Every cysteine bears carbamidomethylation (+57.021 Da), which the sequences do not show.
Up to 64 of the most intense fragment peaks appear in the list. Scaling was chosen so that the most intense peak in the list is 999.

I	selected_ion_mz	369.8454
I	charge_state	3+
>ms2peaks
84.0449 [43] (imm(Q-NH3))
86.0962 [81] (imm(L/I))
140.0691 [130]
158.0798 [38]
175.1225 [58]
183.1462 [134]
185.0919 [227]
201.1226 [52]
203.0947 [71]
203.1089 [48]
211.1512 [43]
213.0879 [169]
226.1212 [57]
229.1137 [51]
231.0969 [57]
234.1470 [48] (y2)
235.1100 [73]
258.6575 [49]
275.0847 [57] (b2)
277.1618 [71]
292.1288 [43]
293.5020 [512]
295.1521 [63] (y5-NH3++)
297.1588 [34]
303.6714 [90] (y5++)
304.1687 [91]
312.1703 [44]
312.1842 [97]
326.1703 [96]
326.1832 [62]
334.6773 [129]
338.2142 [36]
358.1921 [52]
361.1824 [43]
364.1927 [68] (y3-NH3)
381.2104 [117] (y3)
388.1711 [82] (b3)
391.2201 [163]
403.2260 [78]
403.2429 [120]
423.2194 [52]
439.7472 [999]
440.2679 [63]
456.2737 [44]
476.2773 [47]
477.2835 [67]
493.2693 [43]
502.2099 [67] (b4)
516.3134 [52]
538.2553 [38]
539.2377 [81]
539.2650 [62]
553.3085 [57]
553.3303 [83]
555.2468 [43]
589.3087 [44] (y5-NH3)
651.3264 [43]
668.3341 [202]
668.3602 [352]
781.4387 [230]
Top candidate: NCLNPQFSK
ID confidence: 0.85
Formula: C47H74N14O15S
Monoisotopic mass: 1106.5179 Da
Error: -3.2 ppm
Matched intensity: 12%
Backbone bonds with an ion: 5 of 8
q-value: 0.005
Protein: Copine-3 (CPNE3, O75131)
Taxon: Homo sapiens
Residues whose order the peaks leave open: N1-C2, P5-Q6, S8-K9

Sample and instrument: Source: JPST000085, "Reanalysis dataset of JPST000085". The sample material stems from Homo sapiens. Sample details: strain: 585A1 induced pluripotent stem cell line; material: cells. The peptides come from proteins digested with trypsin. Instrument: TripleTOF 5600.